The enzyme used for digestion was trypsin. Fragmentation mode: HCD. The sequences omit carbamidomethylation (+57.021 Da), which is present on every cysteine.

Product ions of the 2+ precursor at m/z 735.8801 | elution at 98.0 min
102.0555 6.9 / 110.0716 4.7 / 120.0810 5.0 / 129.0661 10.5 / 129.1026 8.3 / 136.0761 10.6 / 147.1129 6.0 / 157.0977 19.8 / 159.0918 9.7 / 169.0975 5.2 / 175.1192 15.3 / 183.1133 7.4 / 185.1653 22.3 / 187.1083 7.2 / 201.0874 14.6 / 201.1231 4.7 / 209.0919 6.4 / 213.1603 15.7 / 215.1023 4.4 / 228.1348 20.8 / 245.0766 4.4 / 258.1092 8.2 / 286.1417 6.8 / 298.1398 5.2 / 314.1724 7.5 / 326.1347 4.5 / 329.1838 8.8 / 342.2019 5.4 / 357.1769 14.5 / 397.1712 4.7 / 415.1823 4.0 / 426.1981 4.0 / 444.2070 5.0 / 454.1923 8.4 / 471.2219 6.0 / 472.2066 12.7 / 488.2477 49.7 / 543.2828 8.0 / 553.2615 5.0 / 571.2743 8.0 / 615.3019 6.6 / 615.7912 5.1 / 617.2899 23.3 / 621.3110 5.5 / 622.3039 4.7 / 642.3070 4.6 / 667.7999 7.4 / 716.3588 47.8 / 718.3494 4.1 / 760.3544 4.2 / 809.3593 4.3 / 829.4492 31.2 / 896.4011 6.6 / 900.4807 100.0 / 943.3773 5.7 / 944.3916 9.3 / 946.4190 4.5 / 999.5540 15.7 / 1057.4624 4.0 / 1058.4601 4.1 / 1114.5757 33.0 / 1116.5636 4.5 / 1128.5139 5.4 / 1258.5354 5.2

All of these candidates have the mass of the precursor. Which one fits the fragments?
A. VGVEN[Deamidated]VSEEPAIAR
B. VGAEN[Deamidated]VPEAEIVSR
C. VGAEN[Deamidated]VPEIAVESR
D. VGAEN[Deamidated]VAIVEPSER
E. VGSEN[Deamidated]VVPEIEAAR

Option D, VGAEN[Deamidated]VAIVEPSER.

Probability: 99%
Fragment matches: imm. E 102.0555, internal GA 129.0661, a2 129.1026, b2 157.0977, y1 175.1192, internal IV-CO 185.1653, internal N[Deamidated]V-CO 187.1083, internal AE 201.0874, internal IV 213.1603, internal N[Deamidated]V 215.1023, b3 228.1348, internal EN[Deamidated] 245.0766, internal GAE 258.1092, internal N[Deamidated]VA 286.1417, a4 329.1838, internal IVE 342.2019, b4 357.1769, internal AEN[Deamidated]V 415.1823, a5 444.2070, b5-H2O 454.1923, y4-NH3 471.2219, b5 472.2066, y4 488.2477, b6-H2O 553.2615, b6 571.2743, y5 617.2899, b7 642.3070, y6 716.3588, y7 829.4492, y8 900.4807, y9 999.5540, y10 1114.5757